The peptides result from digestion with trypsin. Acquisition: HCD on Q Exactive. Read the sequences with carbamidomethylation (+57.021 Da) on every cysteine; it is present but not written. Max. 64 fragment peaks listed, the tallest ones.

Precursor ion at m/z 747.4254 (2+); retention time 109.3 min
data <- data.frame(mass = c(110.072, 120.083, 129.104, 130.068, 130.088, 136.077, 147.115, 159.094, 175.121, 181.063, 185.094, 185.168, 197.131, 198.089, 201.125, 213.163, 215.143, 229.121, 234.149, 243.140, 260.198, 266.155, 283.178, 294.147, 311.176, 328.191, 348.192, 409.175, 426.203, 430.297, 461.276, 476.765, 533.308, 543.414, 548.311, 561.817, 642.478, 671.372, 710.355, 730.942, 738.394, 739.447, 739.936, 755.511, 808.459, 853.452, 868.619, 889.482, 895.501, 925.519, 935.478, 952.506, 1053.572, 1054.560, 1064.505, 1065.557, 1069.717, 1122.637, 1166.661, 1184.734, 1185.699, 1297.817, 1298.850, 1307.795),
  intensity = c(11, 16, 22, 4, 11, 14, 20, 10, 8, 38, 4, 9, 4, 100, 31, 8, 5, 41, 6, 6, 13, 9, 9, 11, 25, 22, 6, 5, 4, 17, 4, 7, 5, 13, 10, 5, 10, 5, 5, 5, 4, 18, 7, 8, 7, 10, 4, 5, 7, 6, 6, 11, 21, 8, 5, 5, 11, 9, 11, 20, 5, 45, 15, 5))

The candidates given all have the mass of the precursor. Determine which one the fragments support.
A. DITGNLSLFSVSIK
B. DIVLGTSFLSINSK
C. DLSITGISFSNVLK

Answer: B

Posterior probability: 99%
Peaks accounted for:
229.121: b2
201.125: a2
129.104: y1-H2O
328.191: b3
1053.572: y10
147.115: y1
120.083: immonium F
130.088: y1-NH3
1166.661: y11
548.311: y5
808.459: y7
895.501: y8
234.149: y2
348.192: y3
461.276: y4